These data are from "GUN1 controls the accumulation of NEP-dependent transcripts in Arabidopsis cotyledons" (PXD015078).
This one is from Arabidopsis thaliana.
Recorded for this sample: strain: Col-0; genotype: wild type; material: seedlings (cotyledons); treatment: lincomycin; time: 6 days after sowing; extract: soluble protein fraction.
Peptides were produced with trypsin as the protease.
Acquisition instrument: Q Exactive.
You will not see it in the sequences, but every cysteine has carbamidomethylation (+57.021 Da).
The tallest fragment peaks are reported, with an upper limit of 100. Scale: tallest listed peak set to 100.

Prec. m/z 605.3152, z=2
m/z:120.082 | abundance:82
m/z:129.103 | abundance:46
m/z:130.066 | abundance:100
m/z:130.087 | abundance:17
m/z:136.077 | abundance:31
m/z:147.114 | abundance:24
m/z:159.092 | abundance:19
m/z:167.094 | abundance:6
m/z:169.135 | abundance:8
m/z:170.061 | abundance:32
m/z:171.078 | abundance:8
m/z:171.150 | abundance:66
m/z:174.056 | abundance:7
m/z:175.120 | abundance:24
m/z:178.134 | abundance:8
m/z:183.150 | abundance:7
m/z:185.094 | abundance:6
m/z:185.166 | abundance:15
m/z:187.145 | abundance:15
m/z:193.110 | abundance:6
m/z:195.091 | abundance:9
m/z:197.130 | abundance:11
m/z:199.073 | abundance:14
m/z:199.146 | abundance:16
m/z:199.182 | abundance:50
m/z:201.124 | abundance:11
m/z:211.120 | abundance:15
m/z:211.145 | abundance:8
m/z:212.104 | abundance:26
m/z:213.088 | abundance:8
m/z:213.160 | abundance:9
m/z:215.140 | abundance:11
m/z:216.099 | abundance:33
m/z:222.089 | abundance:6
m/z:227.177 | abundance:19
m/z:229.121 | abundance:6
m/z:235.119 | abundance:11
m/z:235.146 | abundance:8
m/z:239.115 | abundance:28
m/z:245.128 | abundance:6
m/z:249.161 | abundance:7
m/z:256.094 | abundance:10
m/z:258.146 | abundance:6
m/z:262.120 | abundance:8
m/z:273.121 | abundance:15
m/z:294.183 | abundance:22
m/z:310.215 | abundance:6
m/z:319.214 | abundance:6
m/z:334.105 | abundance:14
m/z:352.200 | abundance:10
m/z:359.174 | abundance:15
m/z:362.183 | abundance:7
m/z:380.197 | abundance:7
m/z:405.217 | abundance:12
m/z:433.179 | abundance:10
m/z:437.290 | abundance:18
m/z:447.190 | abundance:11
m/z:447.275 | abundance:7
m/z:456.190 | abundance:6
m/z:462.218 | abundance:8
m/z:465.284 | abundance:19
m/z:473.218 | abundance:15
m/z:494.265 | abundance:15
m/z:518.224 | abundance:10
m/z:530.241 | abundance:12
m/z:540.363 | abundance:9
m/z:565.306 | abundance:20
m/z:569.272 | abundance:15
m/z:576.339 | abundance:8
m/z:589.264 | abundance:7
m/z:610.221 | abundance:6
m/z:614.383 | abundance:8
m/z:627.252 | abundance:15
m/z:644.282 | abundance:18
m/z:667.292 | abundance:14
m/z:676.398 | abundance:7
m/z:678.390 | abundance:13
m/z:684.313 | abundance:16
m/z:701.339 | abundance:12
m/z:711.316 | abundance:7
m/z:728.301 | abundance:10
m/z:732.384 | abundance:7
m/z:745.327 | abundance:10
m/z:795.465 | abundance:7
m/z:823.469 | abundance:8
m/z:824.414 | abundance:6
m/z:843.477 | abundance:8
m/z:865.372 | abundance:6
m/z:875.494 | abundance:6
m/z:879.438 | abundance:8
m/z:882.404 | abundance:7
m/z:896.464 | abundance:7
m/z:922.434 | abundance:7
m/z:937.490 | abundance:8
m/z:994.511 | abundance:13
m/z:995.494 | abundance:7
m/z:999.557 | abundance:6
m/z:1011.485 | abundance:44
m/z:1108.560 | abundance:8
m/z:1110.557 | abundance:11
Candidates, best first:
1. VVDW[Dioxidation]LAAEFK [90%]
PTMs: dioxidation on W4 | Formula: C57H84N12O17 | Precursor mass error: +6.7 ppm | Backbone bonds with an ion: 8 of 9 | Neutral mass: 1208.616 Da | Residues the ladder does not order: A7-E8
Annotation:
120.08: imm. F
171.15: a2
129.10: y1-18
1011.49: y8
147.11: y1
294.18: y2
565.31: y5
159.09: imm. W
130.09: y1-17
199.15: b2
494.27: y4
678.39: y6
405.22: y3-18
1110.56: y9
447.19: int DW[Dioxidation]L
433.18: int VDW[Dioxidation]
879.44: y7-17
896.46: y7